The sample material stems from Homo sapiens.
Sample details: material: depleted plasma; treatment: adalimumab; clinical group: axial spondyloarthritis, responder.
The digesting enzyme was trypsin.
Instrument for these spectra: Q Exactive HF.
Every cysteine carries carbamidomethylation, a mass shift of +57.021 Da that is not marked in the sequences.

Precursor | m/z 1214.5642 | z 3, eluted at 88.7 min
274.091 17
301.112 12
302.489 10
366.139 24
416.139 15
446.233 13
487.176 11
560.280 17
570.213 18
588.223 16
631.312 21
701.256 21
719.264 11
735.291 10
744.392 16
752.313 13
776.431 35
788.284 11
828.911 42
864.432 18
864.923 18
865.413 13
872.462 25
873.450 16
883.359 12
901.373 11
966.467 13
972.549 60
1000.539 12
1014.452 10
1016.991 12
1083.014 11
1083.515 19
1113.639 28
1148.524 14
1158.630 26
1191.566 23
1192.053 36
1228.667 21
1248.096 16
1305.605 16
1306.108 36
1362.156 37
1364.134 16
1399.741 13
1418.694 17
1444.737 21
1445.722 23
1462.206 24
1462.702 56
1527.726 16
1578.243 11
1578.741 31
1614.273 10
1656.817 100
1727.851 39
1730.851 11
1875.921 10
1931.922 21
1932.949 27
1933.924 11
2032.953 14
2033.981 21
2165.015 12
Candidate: GDQDATMSILDISMMTGFAPDTDDLKQLANGVDR (0.99)
Mods: none | Bonds covered: 23 of 33 | Organism: Homo sapiens | Measured neutral mass: 3640.671 Da | Order not fixed by the main ion series: G1-Q3, S13-M15, G17-F18, P20-D21, T22-D23, G31-R34
Peak assignments:
ion	m/z
y4	446.233
y5 +N	560.280
y6 +A	631.312
y7 +L	744.392
y8 +Q	872.462
y9 +K	1000.539
y10 +L	1113.639
y11 +D	1228.667
y13 +TD	1444.737
y15 +PD	1656.817
y15²⁺	828.911
y16 +A	1727.851
y16²⁺	864.432
y18 +GF	1931.922
y18²⁺	966.467
y19 +T	2032.953
y19²⁺	1016.991
y22²⁺ +SMM	1191.566
y23²⁺ +I	1248.096
y24²⁺ +D	1305.605
y25²⁺ +L	1362.156
y26²⁺ +I	1418.694
y27²⁺ +S	1462.206
y28²⁺ +M	1527.726
y29²⁺ +T	1578.243
b3 +GDQ	301.112
b4 +D	416.139
b5 +A	487.176
b6 +T	588.223
b7 +M	719.264
b6-H2O	570.213
b7-H2O	701.256
b8-H2O	788.284
b9-H2O	901.373
b10-H2O	1014.452
y24²⁺ 13C	1306.108
y27²⁺ 13C	1462.702
y29²⁺ 13C	1578.741